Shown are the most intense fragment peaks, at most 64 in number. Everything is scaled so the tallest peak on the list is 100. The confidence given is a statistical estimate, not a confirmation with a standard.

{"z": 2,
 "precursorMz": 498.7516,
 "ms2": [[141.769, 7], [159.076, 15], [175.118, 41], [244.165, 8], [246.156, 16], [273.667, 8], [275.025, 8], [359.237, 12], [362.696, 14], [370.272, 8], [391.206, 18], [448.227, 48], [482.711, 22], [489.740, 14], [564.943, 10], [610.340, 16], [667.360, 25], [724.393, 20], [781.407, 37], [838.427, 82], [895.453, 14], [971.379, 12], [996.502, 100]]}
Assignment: TGGGGGGGHLAR, probability 99%
PTMs: none; Chemical formula: C39H65N17O14; Explained intensity: 67%; Bond coverage: 9 of 11; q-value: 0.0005; Protein match: Nucleosome-remodeling factor subunit BPTF (BPTF, Q12830); Location: 102-113; Organism: Homo sapiens; Precursor neutral mass: 995.489 Da; Residues whose order the peaks leave open: G7-H9
Assignments: 175.118 = y1; 246.156 = y2; 359.237 = y3; 610.340 = y6; 667.360 = y7; 724.393 = y8; 362.696 = y8^2; 781.407 = y9; 391.206 = y9^2; 838.427 = y10; 895.453 = y11; 448.227 = y11^2; 159.076 = b2; 489.740 = p-H2O^2

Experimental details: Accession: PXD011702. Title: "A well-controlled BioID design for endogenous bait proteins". Sample origin: Homo sapiens. The study develops a BioID proximity-labelling design for endogenous p53 in which a T2A-BirA* module is knocked into the TP53 locus and a base editor converts T2A cleavage into a p53-BirA* fusion, giving isogenic control and bait populations. Endogenous-design samples are compared with forced overexpression of p53-BirA* and parental controls by label-free quantification after doxorubicin treatment, in biological triplicate. Recorded for this sample: strain: HCT116; material: cells; treatment: doxorubicin and biotin; dose: doxorubicin 1 µM; biotin 50 µM; time: 24 h; medium: McCoy's 5A with dialyzed FBS; extract: streptavidin enrichment of biotinylated proteins. The peptides result from digestion with trypsin. What were the spectra measured on? Q Exactive. Processing: isotope clusters collapsed and converted to charge 1; other peaks left as measured.